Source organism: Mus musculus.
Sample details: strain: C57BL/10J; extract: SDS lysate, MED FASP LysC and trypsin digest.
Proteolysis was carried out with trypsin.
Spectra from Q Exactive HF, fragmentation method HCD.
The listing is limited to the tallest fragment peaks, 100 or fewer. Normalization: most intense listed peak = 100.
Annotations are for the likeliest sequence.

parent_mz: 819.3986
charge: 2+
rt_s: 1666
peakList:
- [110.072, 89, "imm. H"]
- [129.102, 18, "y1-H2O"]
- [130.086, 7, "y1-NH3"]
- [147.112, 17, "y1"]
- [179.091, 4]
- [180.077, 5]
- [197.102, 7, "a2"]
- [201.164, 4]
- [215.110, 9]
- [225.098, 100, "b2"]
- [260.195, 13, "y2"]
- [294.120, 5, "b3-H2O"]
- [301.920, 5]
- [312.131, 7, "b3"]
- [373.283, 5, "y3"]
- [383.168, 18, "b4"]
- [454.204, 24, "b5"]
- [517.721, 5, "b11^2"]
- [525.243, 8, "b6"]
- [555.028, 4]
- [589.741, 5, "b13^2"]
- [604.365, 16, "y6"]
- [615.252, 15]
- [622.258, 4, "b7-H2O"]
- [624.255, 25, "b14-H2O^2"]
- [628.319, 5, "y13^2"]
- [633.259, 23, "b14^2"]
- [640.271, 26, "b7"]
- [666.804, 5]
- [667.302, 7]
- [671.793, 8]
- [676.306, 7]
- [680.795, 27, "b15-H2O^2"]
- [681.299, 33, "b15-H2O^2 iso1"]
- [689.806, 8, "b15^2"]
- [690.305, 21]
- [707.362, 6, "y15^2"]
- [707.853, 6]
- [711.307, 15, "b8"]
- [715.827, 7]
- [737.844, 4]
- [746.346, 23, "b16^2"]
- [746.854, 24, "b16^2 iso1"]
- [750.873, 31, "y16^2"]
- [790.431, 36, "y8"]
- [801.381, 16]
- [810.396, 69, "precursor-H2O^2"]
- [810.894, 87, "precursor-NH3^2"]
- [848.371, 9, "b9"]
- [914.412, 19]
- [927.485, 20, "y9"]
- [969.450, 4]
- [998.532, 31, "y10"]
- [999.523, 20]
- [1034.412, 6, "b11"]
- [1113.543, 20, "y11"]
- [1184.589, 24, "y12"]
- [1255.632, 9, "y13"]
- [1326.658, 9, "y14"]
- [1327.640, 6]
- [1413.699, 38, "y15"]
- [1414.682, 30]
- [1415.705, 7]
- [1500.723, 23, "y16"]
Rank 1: HSSAAADAHGEGSSLLK
Match confidence: confident
PTMs: none; Chemical formula: C67H108N22O26; Monoisotopic mass: 1636.7805 Da; Intensity explained: 82%; Bonds covered: 14 of 16; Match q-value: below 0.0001; Neutral mass: 1636.783 Da